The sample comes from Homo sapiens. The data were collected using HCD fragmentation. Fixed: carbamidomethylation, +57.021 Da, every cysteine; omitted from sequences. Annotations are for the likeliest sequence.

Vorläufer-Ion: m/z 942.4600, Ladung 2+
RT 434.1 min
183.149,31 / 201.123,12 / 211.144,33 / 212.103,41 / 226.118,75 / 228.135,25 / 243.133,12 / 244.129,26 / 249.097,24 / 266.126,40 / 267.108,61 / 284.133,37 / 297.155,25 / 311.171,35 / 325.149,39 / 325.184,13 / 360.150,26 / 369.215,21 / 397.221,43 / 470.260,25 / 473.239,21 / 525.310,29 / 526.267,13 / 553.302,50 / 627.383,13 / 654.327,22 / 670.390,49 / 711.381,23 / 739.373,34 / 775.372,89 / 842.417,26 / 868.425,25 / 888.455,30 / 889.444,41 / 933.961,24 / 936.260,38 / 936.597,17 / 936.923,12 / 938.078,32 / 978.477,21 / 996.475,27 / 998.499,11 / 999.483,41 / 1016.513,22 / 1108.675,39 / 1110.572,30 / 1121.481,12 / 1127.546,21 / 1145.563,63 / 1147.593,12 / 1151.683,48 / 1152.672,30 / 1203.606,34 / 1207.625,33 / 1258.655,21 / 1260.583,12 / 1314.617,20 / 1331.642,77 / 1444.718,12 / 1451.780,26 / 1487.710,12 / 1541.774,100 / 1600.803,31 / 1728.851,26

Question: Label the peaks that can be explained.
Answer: int(PI-CO) = 183.15; int(PI) = 211.14; int(DK) = 244.13; y2-H2O = 266.13; y2-NH3 = 267.11; y2 = 284.13; b3-H2O = 325.15; y3 = 397.22; int(PIWE) = 526.27; b5 = 553.30; int(PIWEQ) = 654.33; a6 = 711.38; b6 = 739.37; y7 = 775.37; b7 = 868.43; y8 = 888.46; p-NH3^2+ = 933.96; b8-H2O = 978.48; b8 = 996.48; y9-H2O = 998.50; y9-NH3 = 999.48; y9 = 1016.51; y10-H2O = 1127.55; y10 = 1145.56; y11-NH3 = 1314.62; y11 = 1331.64; y12 = 1444.72; b13 = 1487.71; y13 = 1541.77; b14 = 1600.80; b15 = 1728.85

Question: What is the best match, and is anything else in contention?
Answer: [+42.0106]-GDKPIWEQIGSSFIQH - 0.90

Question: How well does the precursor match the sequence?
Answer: Theory gives m/z 942.4680; the error is then -8.4 ppm.

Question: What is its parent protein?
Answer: Nuclear transport factor 2 (NUTF2, P61970), residues 2 to 17.

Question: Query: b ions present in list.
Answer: b5, b6, b7, b8, b13, b14 and b15.

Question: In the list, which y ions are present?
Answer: y2, y3, y7, y8, y9, y10, y11, y12 and y13.